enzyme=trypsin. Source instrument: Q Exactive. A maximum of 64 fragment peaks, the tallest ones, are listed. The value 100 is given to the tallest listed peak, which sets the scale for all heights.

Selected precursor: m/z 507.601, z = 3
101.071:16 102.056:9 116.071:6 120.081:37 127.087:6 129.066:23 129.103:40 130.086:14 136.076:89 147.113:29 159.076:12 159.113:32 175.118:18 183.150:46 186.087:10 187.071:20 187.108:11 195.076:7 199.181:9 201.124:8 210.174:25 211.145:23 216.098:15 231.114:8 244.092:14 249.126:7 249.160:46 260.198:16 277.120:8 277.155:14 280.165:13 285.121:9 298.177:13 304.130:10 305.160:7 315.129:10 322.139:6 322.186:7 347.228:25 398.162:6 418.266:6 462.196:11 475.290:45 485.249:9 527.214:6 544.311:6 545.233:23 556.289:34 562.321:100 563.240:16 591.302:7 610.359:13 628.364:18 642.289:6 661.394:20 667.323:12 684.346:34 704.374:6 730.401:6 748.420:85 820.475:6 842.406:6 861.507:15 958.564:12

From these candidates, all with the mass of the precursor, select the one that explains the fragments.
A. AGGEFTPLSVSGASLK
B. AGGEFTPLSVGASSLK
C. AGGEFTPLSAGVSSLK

Candidate A. The matched b and y ions number 15 for A, 13 for B and 12 for C.

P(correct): 0.99
Peak identities:
- 562.321: y6
- 748.420: y8
- 183.150: internal PL-CO
- 475.290: y5
- 129.103: y1-H2O
- 120.081: imm F
- 159.113: internal SV-CO
- 147.113: y1
- 347.228: y3
- 211.145: internal PL
- 545.233: b6-H2O
- 129.066: b2
- 187.071: internal GE
- 661.394: y7
- 260.198: y2
- 563.240: b6
- 101.071: a2
- 216.098: internal SGA
- 861.507: y9
- 244.092: internal GGE
- 130.086: y1-NH3
- 298.177: internal PLS
- 280.165: internal PLS-H2O
- 159.076: internal AS
- 958.564: y10
- 187.108: internal SV
- 462.196: b5
- 315.129: b4
- 186.087: b3
- 102.056: imm E
- 277.120: internal EF
- 201.124: y4-NH3++
- 642.289: b7-H2O
- 418.266: y4
- 730.401: y8-H2O
- 842.406: b9-H2O
- 544.311: y6-H2O